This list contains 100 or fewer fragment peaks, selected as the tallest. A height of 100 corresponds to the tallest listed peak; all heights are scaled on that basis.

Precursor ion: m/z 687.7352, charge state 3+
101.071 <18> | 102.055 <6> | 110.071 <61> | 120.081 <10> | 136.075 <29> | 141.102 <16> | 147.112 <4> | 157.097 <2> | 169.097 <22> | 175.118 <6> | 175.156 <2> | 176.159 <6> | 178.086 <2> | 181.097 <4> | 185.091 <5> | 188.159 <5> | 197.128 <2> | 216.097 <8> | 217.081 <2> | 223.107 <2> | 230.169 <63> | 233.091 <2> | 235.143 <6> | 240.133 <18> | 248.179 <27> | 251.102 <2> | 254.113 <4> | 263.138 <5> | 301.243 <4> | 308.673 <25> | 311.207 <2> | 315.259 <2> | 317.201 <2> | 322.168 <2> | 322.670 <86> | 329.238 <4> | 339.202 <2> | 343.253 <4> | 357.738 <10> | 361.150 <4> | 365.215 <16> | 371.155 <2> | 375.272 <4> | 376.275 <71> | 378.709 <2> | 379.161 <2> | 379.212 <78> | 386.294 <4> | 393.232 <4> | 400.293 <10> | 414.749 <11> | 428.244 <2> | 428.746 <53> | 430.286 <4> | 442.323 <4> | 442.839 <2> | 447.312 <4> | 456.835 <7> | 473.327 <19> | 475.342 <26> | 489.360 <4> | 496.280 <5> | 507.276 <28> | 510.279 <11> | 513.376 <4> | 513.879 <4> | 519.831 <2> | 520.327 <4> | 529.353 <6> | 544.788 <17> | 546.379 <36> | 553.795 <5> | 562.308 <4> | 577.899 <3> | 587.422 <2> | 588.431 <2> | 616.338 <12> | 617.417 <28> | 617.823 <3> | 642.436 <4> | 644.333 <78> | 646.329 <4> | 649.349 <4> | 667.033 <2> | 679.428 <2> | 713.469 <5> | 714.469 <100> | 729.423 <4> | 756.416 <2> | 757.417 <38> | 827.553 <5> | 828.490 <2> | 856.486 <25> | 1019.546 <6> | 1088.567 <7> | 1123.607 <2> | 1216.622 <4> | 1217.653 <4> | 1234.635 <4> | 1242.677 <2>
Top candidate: (+229.16)-YNHLVYSQIPAAVK(+229.16)
Match probability: 99%
PTMs: a TMT 6/10/11-plex tag on the N-terminus and a TMT 6/10/11-plex tag on K14
Precursor error: +0.6 ppm
Bond coverage: 13 of 13
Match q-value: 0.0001
Species: Homo sapiens
Order not shown by the fragments: none
Peak annotations: y5 (714.47), b3 2+ (322.67), b3 (644.33), b4 2+ (379.21), y1 (376.28), cleaved tag (230.17), immonium H (110.07), b5 2+ (428.75), b4 (757.42), y3 (546.38), immonium Y (136.08), b2 (507.28), y4 (617.42), y2 (475.34), b5 (856.49), internal-PA (169.10), immonium Q (101.07), internal-PAA (240.13), b7-H2O 2+ (544.79), internal-PA-CO (141.10), a3 (616.34), b6 2+ (510.28), y5 2+ (357.74), internal-SQ (216.10), b7-H2O (1088.57), internal-VY-CO (235.14), b6 (1019.55), y3-NH3 (529.35), y6 (827.55), internal-VY (263.14), b7 2+ (553.80), a4 (729.42), b8 (1234.64), b8-H2O (1216.62), b1 (393.23), internal-YSQ-H2O (361.15), b8 2+ (617.82), internal-YSQ (379.16), internal-YS (251.10), a5 (828.49), internal-YS-H2O (233.09), internal-YS-CO (223.11), internal-QIP (339.20)

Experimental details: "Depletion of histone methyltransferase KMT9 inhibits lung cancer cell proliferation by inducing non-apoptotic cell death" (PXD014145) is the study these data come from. The sample originates from Homo sapiens. Sample conditions: strain: A549; material: cells; time: 3 days after transfection; medium: DMEM with 10% fetal calf serum; mixed conditions: siControl and siKMT9alpha knock-down, 4 replicates each. Enzyme: trypsin. Acquisition details: instrument Q Exactive, fragmentation HCD.